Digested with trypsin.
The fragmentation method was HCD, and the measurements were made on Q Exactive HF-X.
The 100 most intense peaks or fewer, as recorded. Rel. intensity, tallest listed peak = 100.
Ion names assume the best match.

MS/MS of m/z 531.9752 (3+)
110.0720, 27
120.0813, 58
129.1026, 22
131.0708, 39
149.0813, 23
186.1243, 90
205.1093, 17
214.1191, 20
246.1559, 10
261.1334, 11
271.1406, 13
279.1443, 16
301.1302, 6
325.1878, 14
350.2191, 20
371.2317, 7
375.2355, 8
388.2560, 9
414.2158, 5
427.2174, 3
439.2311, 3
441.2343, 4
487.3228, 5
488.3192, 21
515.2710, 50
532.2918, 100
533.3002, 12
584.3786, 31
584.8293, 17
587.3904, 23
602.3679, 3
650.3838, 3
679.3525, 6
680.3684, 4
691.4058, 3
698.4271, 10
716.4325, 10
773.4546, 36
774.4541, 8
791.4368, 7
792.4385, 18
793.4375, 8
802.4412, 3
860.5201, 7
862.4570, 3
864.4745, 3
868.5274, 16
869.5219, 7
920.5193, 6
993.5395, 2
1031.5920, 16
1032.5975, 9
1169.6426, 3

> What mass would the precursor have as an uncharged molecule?
1592.904 Da, from (m/z − 1.00728) × 3.

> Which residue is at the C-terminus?
K, that is, lysine.

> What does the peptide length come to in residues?
Residue count: 14.

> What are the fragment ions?
mz,ion
388.26,y_3
487.32,y_4
584.38,y_5
698.43,y_6
868.53,y_8
1031.59,y_9
584.83,y_10(2+)
214.12,b_2
129.10,y_1-18
371.23,y_3-17
186.12,a_2
325.19,int. INP
350.22,int. VIH
414.22,int. IHY
439.23,int. NPVQ
110.07,immonium H
1032.60,y_9 M+1

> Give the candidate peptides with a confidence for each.
NVVIHYGINPVQLK [near certain]

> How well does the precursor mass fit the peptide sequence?
The calculated m/z is 531.9752, so the error is -0.1 ppm.

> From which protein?
Uncharacterized protein (PF3D7_0813400, C0H4U5), residues 51 to 64.

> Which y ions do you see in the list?
y3, y4, y5, y6, y8, y9 and y10.

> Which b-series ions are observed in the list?
b2.